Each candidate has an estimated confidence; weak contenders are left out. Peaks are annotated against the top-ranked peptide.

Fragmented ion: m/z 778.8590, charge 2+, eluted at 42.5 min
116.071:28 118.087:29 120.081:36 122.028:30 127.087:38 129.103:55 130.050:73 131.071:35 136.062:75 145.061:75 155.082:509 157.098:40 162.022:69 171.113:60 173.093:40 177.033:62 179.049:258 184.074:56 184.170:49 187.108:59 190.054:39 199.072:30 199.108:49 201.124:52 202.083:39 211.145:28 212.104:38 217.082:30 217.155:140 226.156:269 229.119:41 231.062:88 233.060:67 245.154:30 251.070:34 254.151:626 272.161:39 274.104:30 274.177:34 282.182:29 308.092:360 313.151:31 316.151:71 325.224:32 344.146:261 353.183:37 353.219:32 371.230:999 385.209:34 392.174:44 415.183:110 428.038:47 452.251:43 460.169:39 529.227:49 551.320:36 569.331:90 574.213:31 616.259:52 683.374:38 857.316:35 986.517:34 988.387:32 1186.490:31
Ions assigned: 118.09 is y1 +V, 217.16 is y2 +V, 274.18 is y3 +G, 371.23 is y4 +P, 569.33 is y6 +PT, 683.37 is y7 +N, 231.06 is b2 +DD, 344.15 is b3 +I, 415.18 is b4 +A, 529.23 is b5 +N, 616.26 is b6 +S, 988.39 is b9 +EEN, 1186.49 is b11 +PT, 353.22 is y4-H2O, 551.32 is y6-H2O, 857.32 is b8-NH3, 316.15 is a3, 254.15 is internal PGV, 313.15 is internal NPT, 353.18 is internal PTPG, 452.25 is internal PTPGV, 460.17 is internal NSEE
Sequence: DDIANSEENPTPGVV (confident)
Modified residues: none; Monoisotopic mass: 1555.7002 Da; Share of listed intensity explained: 49%; Cleavages seen: 11 of 14; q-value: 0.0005; Taxon: Mus musculus; Precursor neutral mass: 1555.703 Da; Stretches of unproven order: P10-T11

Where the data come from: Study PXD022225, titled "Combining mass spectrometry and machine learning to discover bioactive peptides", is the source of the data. Organism(s): Mus musculus. Experimental condition: material: liver; strain: C57BL/KS; genotype: Lepr db/+; health: lean control; time: age 15 weeks. Sample preparation did not include digestion with a protease. Peptides were fragmented with HCD.